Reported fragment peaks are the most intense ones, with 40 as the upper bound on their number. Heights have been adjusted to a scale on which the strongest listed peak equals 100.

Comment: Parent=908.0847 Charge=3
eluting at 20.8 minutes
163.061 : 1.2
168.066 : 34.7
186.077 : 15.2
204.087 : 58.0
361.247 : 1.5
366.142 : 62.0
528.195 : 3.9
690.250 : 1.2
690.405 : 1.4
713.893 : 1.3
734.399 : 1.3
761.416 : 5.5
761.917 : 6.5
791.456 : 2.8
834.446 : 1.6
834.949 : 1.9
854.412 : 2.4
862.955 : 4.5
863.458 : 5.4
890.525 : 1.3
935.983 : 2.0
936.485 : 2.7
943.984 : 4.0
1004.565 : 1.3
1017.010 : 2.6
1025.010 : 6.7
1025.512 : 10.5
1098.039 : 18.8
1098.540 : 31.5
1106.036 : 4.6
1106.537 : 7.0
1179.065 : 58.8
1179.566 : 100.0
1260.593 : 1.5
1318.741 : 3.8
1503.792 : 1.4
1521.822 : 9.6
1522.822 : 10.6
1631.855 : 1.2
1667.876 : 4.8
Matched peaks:
168.066 → oxonium HexNAc-2H2O
186.077 → oxonium HexNAc-H2O
204.087 → oxonium HexNAc
361.247 → y3
366.142 → oxonium HexHexNAc
528.195 → oxonium Hex2HexNAc
690.405 → y6
761.416 → Y1 2+
761.917 → Y1 2+ isotope
791.456 → y7
834.446 → Y1+Fuc 2+
834.949 → Y1+Fuc 2+ isotope
862.955 → Y2 2+
863.458 → Y2 2+ isotope
890.525 → y8
935.983 → Y2+Fuc 2+
936.485 → Y2+Fuc 2+ isotope
943.984 → Y3 2+
1004.565 → y9
1025.010 → Y4 2+
1025.512 → Y4 2+ isotope
1106.036 → Y5 2+
1106.537 → Y5 2+ isotope
1318.741 → Y0
1521.822 → Y1
1522.822 → Y1 isotope
1667.876 → Y1+Fuc
Top hit: KWN(HexNAc3Hex4Fuc1)VTSLETLK, 0.90
Modified residues: an N-glycan of composition HexNAc3Hex4Fuc1 on N3 | Molecular formula: C114H188N18O57 | Error: -1.6 ppm | Explained intensity: 55% | Cleavages seen: 5 of 10 | Protein's organism: Homo sapiens

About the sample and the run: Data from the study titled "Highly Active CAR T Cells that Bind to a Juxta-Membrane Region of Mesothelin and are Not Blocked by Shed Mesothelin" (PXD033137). Sampled organism(s): Homo sapiens. The study maps the protease cleavage sites that release shed mesothelin (MSLN) from cells, to support an antibody and CAR T cells that bind the juxta-membrane region. Shed MSLN was immunoaffinity-purified from patient ascites, fractionated and trypsin-digested to identify its C-terminal ends by LC-MS. Shed MSLN isolated from ascites on an SS1P immunotoxin anti-MSLN affinity column (NHS-Sepharose), eluted at pH 3.0, fractionated, trypsin digested; LC-MS/MS on Orbitrap Fusion. Sample conditions: extract: anti-MSLN affinity-purified shed MSLN, trypsin digest; fraction: fraction 3. The sample was digested using trypsin. Data acquired on Orbitrap Fusion.